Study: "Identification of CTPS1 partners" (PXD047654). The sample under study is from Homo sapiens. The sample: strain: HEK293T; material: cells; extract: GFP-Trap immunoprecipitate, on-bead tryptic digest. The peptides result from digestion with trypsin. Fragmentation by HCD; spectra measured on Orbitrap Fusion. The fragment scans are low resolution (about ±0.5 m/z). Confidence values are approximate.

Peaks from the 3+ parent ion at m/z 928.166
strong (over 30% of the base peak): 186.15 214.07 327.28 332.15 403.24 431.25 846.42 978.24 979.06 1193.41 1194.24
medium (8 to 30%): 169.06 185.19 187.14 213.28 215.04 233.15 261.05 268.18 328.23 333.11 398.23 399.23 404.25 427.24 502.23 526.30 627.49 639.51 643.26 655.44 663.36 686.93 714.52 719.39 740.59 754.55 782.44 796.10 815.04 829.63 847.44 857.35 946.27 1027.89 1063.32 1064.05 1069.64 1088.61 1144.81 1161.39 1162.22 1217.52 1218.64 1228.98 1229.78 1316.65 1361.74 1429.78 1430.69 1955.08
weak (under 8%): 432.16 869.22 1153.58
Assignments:
186.15	a2 or y2-18
214.07	b2
327.28	b3
398.23	b4
796.10	y21^3
846.42	y7
847.44	y7 iso1
857.35	y23^3
978.24	y17^2
1027.89	y18^2
1063.32	y19^2
1088.61	y9
1144.81	y20^2
1193.41	y21^2
1217.52	y10
1218.64	y10 iso1
1228.98	y22^2
1316.65	y11
1429.78	y12
1430.69	y12 iso1
1955.08	y17
Rank 1: NVLAPYAVPSELVLVEEIPRNQM[Oxidation]GK, 99%
Chemical formula: C124H204N32O38S
Calculated mass: 2781.4735 Da
Matched intensity: 49%
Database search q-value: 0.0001
Protein match: Malonate--CoA ligase ACSF3, mitochondrial (ACSF3, Q4G176)
Protein positions: 539-563
Species: Homo sapiens
Residues whose order the peaks leave open: N1-V2, P9-V13, E17-I18, P19-K25